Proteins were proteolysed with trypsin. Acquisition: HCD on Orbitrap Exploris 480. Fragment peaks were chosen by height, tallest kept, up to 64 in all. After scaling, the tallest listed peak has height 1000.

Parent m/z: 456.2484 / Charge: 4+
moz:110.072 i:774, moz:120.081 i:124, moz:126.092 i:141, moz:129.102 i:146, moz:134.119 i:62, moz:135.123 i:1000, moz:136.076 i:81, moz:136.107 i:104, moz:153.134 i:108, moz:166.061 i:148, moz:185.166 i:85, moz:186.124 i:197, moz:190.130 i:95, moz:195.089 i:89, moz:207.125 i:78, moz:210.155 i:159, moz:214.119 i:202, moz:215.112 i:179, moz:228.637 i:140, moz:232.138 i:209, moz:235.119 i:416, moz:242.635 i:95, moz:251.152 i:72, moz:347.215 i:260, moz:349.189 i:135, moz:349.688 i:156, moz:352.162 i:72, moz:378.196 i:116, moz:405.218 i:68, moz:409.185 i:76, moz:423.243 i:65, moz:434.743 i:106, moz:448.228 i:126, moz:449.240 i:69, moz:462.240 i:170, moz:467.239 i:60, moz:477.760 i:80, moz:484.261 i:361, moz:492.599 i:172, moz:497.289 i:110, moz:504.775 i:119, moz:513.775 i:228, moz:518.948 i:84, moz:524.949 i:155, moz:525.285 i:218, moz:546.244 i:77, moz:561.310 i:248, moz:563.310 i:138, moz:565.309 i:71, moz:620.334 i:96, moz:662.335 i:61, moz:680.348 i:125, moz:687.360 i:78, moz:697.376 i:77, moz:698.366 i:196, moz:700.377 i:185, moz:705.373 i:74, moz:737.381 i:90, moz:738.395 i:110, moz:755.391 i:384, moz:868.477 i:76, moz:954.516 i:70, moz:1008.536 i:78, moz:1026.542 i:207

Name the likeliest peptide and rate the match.
DK[Label:13C(6)]PHVNVGTIGHVDHGK[Label:13C(6)]
Estimated confidence: 99%

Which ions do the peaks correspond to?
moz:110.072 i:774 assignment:imm(H), moz:120.081 i:124 assignment:none, moz:126.092 i:141 assignment:none, moz:129.102 i:146 assignment:none, moz:134.119 i:62 assignment:none, moz:135.123 i:1000 assignment:y1-18, moz:136.076 i:81 assignment:none, moz:136.107 i:104 assignment:y1-17, moz:153.134 i:108 assignment:y1, moz:166.061 i:148 assignment:none, moz:185.166 i:85 assignment:none, moz:186.124 i:197 assignment:int. VN-28, moz:190.130 i:95 assignment:none, moz:195.089 i:89 assignment:int. GH, moz:207.125 i:78 assignment:int. PH-28, moz:210.155 i:159 assignment:y2, moz:214.119 i:202 assignment:int. VN, moz:215.112 i:179 assignment:none, moz:228.637 i:140 assignment:none, moz:232.138 i:209 assignment:b2-18, moz:235.119 i:416 assignment:int. PH, moz:242.635 i:95 assignment:b4^2, moz:251.152 i:72 assignment:none, moz:347.215 i:260 assignment:y3, moz:349.189 i:135 assignment:b6^2, moz:349.688 i:156 assignment:y6^2, moz:352.162 i:72 assignment:int. HVD, moz:378.196 i:116 assignment:y7^2, moz:405.218 i:68 assignment:none, moz:409.185 i:76 assignment:int. GHVD, moz:423.243 i:65 assignment:none, moz:434.743 i:106 assignment:y8^2, moz:448.228 i:126 assignment:int. PHVN, moz:449.240 i:69 assignment:none, moz:462.240 i:170 assignment:y4, moz:467.239 i:60 assignment:b4-17, moz:477.760 i:80 assignment:b9^2, moz:484.261 i:361 assignment:b4, moz:492.599 i:172 assignment:b14^3, moz:497.289 i:110 assignment:none, moz:504.775 i:119 assignment:y10-18^2, moz:513.775 i:228 assignment:y10^2, moz:518.948 i:84 assignment:none, moz:524.949 i:155 assignment:y15^3, moz:525.285 i:218 assignment:y15^3 iso1, moz:546.244 i:77 assignment:none, moz:561.310 i:248 assignment:y5, moz:563.310 i:138 assignment:y11^2, moz:565.309 i:71 assignment:none, moz:620.334 i:96 assignment:y12^2, moz:662.335 i:61 assignment:none, moz:680.348 i:125 assignment:b6-17, moz:687.360 i:78 assignment:none, moz:697.376 i:77 assignment:b6, moz:698.366 i:196 assignment:y6, moz:700.377 i:185 assignment:none, moz:705.373 i:74 assignment:none, moz:737.381 i:90 assignment:y7-18, moz:738.395 i:110 assignment:b14^2, moz:755.391 i:384 assignment:y7, moz:868.477 i:76 assignment:y8, moz:954.516 i:70 assignment:b9, moz:1008.536 i:78 assignment:y10-18, moz:1026.542 i:207 assignment:y10

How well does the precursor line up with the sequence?
m/z (calc) = 456.2494; error = -2.2 ppm.

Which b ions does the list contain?
b4, b6, b9 and b14.